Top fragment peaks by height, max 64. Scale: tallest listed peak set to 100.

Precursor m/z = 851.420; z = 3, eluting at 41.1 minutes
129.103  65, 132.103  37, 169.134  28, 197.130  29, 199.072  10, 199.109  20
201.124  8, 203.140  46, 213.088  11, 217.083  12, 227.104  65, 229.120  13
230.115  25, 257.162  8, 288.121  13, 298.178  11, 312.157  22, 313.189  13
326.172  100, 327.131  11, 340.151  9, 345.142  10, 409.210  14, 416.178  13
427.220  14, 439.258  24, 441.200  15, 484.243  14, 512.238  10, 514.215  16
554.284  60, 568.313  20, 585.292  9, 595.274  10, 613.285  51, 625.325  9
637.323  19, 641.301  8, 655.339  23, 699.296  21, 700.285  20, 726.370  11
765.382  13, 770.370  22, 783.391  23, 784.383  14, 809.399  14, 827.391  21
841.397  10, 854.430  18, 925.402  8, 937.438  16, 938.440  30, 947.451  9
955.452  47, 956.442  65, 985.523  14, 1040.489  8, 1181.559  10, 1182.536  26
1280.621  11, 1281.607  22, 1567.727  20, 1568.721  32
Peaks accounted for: 132.103 [y1]; 203.140 [y2]; 257.162 [b3]; 288.121 [int(TGE)]; 312.157 [int(PDV)]; 313.189 [y3-18]; 326.172 [int(PEV)]; 327.131 [int(N(+0.98)TQ-18)]; 345.142 [int(N(+0.98)TQ)]; 416.178 [int(N(+0.98)TQA)]; 427.220 [int(PEVT)]; 439.258 [int(PVEL)]; 484.243 [int(PEVTG)]; 514.215 [int(PDVSN(+0.98))]; 554.284 [int(PVELN(+0.98))]; 568.313 [b6]; 613.285 [int(PEVTGE)]; 655.339 [b7]; 770.370 [b8]; 827.391 [b9]; 937.438 [b10-18]; 955.452 [b10]; 985.523 [y9]; 1181.559 [b12]; 1280.621 [b13]; 1567.727 [b16]; 1568.721 [b16 iso1]
Ranked matches:
1. GAKPDVSN(+0.98)GQPEVTGEPVELN(+0.98)TQAL [moderate, 75%]
2. GAKPDVSN(+0.98)GQ(+0.98)PEVTGEPVELNTQAL [very low, 10%]
3. GAKPDVSN(+0.98)GQPEVTGEPVELNTQ(+0.98)AL [very low, 5%]
Protein match: Lens fiber major intrinsic protein (MIP, P30301); Protein's organism: Homo sapiens; Measured neutral mass: 2551.238 Da

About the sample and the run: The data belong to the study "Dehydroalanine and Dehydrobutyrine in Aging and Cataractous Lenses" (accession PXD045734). The biological source of the sample is Homo sapiens. Conditions of this sample: material: lens fiber cells; extract: urea-insoluble fraction; lens region: inner nucleus. Proteolytic enzyme: trypsin. Recorded with HCD fragmentation (instrument: Q Exactive).